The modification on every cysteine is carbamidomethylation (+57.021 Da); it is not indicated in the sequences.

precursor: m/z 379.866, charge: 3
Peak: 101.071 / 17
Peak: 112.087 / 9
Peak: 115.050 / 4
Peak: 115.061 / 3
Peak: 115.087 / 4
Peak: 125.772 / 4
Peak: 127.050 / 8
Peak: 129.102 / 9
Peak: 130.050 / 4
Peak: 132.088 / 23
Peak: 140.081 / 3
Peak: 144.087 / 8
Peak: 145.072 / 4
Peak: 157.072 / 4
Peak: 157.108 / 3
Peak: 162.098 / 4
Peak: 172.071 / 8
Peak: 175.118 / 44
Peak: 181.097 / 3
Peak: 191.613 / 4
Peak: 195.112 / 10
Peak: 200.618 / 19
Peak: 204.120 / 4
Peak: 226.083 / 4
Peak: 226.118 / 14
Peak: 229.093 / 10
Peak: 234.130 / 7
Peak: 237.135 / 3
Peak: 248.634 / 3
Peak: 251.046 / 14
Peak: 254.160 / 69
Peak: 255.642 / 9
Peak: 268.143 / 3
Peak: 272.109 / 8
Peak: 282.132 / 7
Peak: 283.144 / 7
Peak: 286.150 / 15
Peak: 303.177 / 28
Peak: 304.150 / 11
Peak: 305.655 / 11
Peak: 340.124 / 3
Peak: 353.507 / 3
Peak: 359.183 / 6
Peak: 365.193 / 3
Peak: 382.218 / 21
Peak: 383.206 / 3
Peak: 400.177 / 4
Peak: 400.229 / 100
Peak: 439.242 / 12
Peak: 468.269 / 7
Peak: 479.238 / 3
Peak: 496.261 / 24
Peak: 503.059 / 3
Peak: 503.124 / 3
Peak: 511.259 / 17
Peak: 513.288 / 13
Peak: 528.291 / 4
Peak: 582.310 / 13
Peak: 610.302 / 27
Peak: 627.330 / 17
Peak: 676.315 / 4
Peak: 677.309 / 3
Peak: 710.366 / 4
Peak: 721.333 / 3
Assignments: 101.071 is imm. Q; 112.087 is imm. R-NH3; 115.050 is GG internal; 157.108 is y1-H2O; 172.071 is GN internal; 175.118 is y1; 191.613 is b3++; 200.618 is y3++; 226.118 is PQ internal; 229.093 is GGN internal; 237.135 is b2-NH3; 248.634 is b5++; 254.160 is b2; 286.150 is y2-NH3; 303.177 is y2; 305.655 is b6++; 365.193 is b3-NH3; 382.218 is b3; 383.206 is y3-NH3; 400.229 is y3; 439.242 is b4; 468.269 is a5; 479.238 is b5-NH3; 496.261 is b5; 511.259 is y4-NH3; 528.291 is y4; 582.310 is a6; 610.302 is b6; 721.333 is b7-NH3
Peptide call: RPQGGNQPQR
Chance of being right: 99%
Other contenders: n/a
Share of listed intensity explained: 69% | Residues whose order the peaks leave open: R1-P2

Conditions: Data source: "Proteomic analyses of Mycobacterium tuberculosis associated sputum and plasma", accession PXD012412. Organisms in this study: Mycobacterium tuberculosis and Homo sapiens. Conditions of this sample: extract: FASP tryptic digest. The sample was digested using trypsin. The mass spectrometer used was Q Exactive, with HCD as the fragmentation method.